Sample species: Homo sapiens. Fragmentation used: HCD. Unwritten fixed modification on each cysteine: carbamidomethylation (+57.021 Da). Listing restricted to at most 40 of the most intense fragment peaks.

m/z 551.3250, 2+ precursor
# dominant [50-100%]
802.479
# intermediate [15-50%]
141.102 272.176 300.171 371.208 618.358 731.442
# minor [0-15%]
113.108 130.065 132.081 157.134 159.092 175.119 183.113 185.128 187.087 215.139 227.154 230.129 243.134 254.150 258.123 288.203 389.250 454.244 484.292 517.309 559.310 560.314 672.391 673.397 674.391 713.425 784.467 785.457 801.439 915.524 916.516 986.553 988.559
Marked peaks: 175.119 -> y1 +R | 288.203 -> y2 +L | 389.250 -> y3 +T | 517.309 -> y4 +Q | 618.358 -> y5 +T | 731.442 -> y6 +L | 802.479 -> y7 +A | 988.559 -> y8 +W | 300.171 -> b2 +IW | 371.208 -> b3 +A | 484.292 -> b4 +L | 713.425 -> y6-H2O | 784.467 -> y7-H2O | 785.457 -> y7-NH3 | 272.176 -> a2 | 157.134 -> internal AL-CO | 185.128 -> internal AL | 215.139 -> internal LT | 230.129 -> internal WA-CO | 258.123 -> internal WA | 159.092 -> imm. W
Call: IWALTQTLR (near certain, 99%)
Modified residues: none | Formula: C51H84N14O13 | Calculated monoisotopic mass: 1100.6342 Da | Share of listed intensity explained: 75% | Precursor neutral mass: 1100.635 Da | Residues whose order the peaks leave open: none